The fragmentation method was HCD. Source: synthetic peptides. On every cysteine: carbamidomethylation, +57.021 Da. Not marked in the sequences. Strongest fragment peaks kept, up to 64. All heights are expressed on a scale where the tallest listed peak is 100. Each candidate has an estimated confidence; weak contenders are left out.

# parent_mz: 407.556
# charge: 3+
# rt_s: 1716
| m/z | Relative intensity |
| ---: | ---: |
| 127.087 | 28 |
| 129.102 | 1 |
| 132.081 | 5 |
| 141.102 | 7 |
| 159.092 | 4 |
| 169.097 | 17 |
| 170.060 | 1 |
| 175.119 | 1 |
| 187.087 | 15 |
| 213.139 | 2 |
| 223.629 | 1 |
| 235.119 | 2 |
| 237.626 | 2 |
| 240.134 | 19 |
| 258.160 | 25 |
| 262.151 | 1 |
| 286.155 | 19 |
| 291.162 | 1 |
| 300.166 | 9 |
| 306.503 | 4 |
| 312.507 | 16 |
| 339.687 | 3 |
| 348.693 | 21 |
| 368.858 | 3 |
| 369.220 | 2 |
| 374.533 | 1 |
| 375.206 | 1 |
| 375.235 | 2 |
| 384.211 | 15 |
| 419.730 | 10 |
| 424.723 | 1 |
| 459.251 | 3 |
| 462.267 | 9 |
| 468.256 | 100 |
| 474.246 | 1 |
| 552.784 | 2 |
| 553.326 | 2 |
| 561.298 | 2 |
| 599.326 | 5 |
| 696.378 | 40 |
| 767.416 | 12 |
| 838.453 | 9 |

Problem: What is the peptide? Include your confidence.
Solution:
1. VWPAAPHSISR: 99%

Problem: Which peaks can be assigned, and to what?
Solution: {"y9(2+)": 468.256, "y6": 696.378, "a2": 258.160, "y6(2+)": 348.693, "b2": 286.155, "int. PAA": 240.134, "int. PA": 169.097, "y9(3+)": 312.507, "y7(2+)": 384.211, "y7": 767.416, "y8(2+)": 419.730, "y5(2+)": 300.166, "y4": 462.267, "y8": 838.453, "int. PA-CO": 141.102, "y5": 599.326, "immonium W": 159.092, "y6-H2O(2+)": 339.687, "y9-H2O(2+)": 459.251, "int. PH": 235.119, "y10-NH3(2+)": 552.784, "y10(2+)": 561.298, "y3": 375.235, "y1": 175.119, "y2": 262.151, "int. PAAPH": 474.246, "y5-H2O(2+)": 291.162, "y7-H2O(2+)": 375.206, "y10(3+)": 374.533}